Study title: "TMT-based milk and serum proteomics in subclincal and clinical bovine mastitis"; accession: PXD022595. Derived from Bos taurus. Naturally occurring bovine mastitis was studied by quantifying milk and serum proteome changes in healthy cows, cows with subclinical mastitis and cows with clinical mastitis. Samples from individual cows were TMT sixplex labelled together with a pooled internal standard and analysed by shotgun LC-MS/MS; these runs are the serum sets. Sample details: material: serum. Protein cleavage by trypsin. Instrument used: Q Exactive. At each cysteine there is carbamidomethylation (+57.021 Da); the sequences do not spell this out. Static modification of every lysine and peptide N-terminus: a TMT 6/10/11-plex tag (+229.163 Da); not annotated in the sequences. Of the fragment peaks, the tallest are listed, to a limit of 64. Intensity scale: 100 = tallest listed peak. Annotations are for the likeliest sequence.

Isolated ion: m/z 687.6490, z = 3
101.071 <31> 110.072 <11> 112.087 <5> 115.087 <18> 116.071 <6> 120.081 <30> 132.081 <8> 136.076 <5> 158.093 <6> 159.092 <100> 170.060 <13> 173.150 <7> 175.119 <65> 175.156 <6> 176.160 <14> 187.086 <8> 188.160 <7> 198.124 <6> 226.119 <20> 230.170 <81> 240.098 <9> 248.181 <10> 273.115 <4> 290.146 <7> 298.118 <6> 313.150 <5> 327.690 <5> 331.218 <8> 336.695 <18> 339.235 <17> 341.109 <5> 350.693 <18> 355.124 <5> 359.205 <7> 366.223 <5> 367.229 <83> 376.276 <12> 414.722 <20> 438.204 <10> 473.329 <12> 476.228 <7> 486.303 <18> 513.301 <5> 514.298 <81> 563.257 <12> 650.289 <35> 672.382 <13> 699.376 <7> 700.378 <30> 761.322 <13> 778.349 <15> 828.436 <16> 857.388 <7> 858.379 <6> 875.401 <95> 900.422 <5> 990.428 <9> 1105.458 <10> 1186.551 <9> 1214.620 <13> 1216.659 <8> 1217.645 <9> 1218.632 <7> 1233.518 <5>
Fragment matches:
* 101.071 = imm. Q
* 110.072 = imm. H
* 112.087 = imm. R-NH3
* 120.081 = imm. F
* 158.093 = y1-NH3+
* 159.092 = imm. W
* 175.119 = y1+
* 198.124 = internal PQ-CO
* 226.119 = internal PQ
* 230.170 = whole tag
* 290.146 = y2+
* 313.150 = internal PQS
* 339.235 = a1+
* 350.693 = b3++
* 367.229 = b1+
* 414.722 = b4++
* 438.204 = y7++
* 476.228 = y3+
* 486.303 = a2+
* 514.298 = b2+
* 563.257 = y4+
* 650.289 = y5+
* 672.382 = a3+
* 700.378 = b3+
* 761.322 = y6-NH3+
* 778.349 = y6+
* 828.436 = b4+
* 857.388 = y7-H2O+
* 858.379 = y7-NH3+
* 875.401 = y7+
* 990.428 = y8+
* 1105.458 = y9+
* 1186.551 = b7+
* 1233.518 = y10+
Hits:
  HFWQQDDPQSSWDR (prob. 90%)
Molecular formula: C89[13C]4H126N25[15N]O28
Calculated monoisotopic mass: 2059.9339 Da
Bonds covered: 13 of 13
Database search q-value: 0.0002
Protein: Apolipoprotein A-I (APOA1, P15497)
Protein's organism: Bos taurus